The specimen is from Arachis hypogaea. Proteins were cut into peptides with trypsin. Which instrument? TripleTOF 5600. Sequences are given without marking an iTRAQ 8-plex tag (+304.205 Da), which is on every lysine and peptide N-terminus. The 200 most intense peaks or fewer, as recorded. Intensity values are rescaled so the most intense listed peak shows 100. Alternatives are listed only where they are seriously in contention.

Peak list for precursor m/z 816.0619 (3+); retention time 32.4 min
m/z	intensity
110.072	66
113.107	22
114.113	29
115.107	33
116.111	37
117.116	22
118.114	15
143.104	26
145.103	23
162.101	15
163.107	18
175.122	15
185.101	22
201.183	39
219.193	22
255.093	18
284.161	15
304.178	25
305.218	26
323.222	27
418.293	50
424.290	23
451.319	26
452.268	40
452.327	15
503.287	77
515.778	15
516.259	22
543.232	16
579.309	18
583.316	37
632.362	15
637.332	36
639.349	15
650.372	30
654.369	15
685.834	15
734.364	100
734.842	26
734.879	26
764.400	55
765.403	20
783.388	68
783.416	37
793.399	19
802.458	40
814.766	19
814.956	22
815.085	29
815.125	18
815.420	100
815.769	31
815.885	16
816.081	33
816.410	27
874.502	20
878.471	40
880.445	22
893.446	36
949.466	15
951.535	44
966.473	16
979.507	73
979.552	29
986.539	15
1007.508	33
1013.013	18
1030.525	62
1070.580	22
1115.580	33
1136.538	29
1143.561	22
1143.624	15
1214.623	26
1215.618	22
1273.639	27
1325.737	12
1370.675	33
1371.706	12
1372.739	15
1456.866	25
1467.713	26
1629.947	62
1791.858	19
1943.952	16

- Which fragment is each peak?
  175.122 [y1 +R]; 503.287 [y5]; 878.471 [y8 +FID]; 1007.508 [y9 +E]; 1136.538 [y10 +E]; 1273.639 [y11 +H]; 1370.675 [y12 +P]; 685.834 [y12(2+)]; 1467.713 [y13 +P]; 734.364 [y13(2+)]; 583.316 [b2 +FM]; 654.369 [b3 +A]; 783.388 [b4 +E]; 880.445 [b5 +P]; 979.507 [b6 +V]; 1943.952 [b14]; 424.290 [a1]; 816.081 [prec(3+)]; 110.072 [H immonium]; 113.107 [tag reporter]; 114.113 [tag reporter]; 115.107 [tag reporter]; 116.111 [tag reporter]; 117.116 [tag reporter]; 118.114 [tag reporter]; 816.410 [prec(3+)+i]

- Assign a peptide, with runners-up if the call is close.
  FMAEPVPPHEEFIDGVATR, probability 99%

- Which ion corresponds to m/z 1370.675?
  The signal at m/z 1370.675 corresponds to y12, namely the last 12 residues (PHEEFIDGVATR), charge 1+.

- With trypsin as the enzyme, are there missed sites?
  Count: 0.

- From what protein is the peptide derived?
  HSR203J protein (hsr203J, D5LG62), residues 35 to 53 (not unique: other genes encoding it, 2).